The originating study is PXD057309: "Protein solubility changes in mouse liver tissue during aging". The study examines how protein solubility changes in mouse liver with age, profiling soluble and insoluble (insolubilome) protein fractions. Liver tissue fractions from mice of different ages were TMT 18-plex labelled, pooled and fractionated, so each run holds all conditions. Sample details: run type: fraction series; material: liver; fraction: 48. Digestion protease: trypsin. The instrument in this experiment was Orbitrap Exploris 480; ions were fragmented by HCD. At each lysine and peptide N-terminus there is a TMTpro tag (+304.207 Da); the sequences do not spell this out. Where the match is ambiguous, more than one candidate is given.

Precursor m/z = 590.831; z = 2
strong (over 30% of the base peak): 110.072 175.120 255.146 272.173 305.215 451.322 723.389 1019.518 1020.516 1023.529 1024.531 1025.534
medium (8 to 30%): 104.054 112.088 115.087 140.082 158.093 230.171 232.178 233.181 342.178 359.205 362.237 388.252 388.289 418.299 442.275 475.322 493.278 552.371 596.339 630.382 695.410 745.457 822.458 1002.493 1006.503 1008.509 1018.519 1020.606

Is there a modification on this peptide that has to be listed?
No.

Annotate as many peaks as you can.
mz,ion
104.054,imm M
112.088,imm R-NH3
158.093,y1-NH3
175.120,y1
255.146,y2-NH3
272.173,y2
305.215,intact tag
342.178,y3-NH3
359.205,y3
362.237,b1
493.278,b2
723.389,b4
822.458,b5

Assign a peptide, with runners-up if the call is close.
GMVMVSPR
Posterior probability: 0.99

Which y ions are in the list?
y1, y2 and y3.

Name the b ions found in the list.
b1, b2, b4 and b5.

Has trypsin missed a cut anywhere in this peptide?
None present.

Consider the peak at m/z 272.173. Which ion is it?
The identity of the m/z 272.173 peak is y2: the last 2 residues (PR), charge 1+.